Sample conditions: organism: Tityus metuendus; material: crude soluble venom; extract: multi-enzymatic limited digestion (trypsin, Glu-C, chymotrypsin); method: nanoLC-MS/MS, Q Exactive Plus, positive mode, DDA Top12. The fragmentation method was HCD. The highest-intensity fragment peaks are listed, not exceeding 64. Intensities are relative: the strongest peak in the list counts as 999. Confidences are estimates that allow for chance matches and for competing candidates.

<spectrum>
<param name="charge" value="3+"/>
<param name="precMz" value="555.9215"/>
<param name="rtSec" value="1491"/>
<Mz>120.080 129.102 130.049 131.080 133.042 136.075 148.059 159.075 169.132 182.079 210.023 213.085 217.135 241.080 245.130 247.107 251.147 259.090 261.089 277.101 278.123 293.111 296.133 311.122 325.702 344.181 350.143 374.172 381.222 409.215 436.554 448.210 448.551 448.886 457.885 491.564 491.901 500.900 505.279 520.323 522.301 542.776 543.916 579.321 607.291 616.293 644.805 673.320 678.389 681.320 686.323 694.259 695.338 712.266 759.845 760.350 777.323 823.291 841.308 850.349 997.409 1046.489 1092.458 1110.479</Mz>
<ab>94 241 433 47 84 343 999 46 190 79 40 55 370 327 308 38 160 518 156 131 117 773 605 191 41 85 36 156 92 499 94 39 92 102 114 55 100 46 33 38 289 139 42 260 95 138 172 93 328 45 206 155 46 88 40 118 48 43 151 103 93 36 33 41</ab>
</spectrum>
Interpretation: SAHLLGVPHDGM(+15.99)GTEE
Posterior probability: 0.98
PTMs: oxidation on M12
Formula: C69H108N20O26S
Theoretical neutral mass: 1664.7464 Da
Bonds covered: 11 of 15
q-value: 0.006
Neutral mass: 1664.743 Da
Residues the ladder does not order: S1-A2, P8-G11
Peak identities: 148.059 [y1+], 296.133 [b3+], 259.090 [y2-H2O+], 409.215 [b4+], 130.049 [y1-H2O+], 678.389 [b7+], 522.301 [b5+], 579.321 [b6+], 686.323 [b14-H2O++], 644.805 [b13++], 251.147 [int HL], 542.776 [b11++], 616.293 [b12++], 277.101 [y2+], 278.123 [b3-H2O+], 607.291 [b12-H2O++], 381.222 [a4+], 131.080 [a2+], 159.075 [b2+], 759.845 [b15++], 350.143 [int PHD]